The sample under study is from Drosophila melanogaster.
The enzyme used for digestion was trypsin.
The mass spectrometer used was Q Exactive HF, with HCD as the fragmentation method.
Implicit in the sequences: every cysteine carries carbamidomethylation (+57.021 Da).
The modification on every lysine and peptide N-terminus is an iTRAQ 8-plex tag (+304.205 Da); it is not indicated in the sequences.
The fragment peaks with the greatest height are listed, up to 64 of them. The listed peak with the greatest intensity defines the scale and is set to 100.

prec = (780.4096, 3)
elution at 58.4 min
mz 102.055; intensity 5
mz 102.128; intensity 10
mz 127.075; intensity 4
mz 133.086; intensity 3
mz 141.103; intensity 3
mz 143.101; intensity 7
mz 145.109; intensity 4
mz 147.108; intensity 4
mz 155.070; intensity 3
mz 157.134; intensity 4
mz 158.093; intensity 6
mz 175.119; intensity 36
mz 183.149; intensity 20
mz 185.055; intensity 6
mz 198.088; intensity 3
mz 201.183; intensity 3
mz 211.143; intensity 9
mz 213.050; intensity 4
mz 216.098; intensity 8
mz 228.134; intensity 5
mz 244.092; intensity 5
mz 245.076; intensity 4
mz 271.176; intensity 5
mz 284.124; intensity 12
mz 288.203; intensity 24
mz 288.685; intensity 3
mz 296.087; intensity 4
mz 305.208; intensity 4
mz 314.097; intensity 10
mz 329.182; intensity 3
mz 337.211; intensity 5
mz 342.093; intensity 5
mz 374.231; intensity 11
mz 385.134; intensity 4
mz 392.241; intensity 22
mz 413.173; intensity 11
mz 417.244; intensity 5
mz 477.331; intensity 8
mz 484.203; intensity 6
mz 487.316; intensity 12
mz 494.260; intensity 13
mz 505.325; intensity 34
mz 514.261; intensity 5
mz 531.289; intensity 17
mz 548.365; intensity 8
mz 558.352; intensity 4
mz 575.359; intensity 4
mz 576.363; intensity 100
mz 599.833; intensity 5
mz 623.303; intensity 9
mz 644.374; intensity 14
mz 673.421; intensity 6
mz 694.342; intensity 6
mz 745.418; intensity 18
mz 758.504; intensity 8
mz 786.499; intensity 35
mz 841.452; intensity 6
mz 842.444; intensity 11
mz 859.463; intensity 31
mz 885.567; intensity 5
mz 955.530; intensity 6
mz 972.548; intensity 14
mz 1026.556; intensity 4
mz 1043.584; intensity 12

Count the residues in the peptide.
It has 18 residues.

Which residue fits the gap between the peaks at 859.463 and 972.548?
The residue matching the gap of 113.085 is leucine or isoleucine (L/I), residue mass 113.084.

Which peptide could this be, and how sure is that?
SLAPIVS[+79.9663]DEALNTLNELR
Conf.: high, 99%

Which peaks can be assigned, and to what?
[(102.055, "E immonium"), (158.093, "y1-NH3"), (175.119, "y1"), (183.149, "internal PI-CO"), (198.088, "internal NT-H2O"), (211.143, "internal PI"), (216.098, "internal NT"), (228.134, "internal LN"), (244.092, "internal NE"), (245.076, "internal DE"), (271.176, "y2-NH3"), (288.203, "y2"), (329.182, "internal LNT"), (392.241, "b1"), (417.244, "y3"), (477.331, "a2"), (487.316, "b2-H2O"), (505.325, "b2"), (514.261, "y4-NH3"), (531.289, "y4"), (548.365, "a3"), (558.352, "b3-H2O"), (576.363, "b3"), (644.374, "y5"), (673.421, "b4"), (745.418, "y6"), (758.504, "a5"), (786.499, "b5"), (841.452, "y7-H2O"), (842.444, "y7-NH3"), (859.463, "y7"), (885.567, "b6"), (955.530, "y8-NH3"), (972.548, "y8"), (1026.556, "y9-NH3"), (1043.584, "y9")]

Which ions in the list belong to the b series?
b1, b2, b3, b4, b5 and b6.

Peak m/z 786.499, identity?
m/z 786.499 = b5; the first 5 residues (SLAPI), charge 1+.

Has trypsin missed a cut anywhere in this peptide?
No.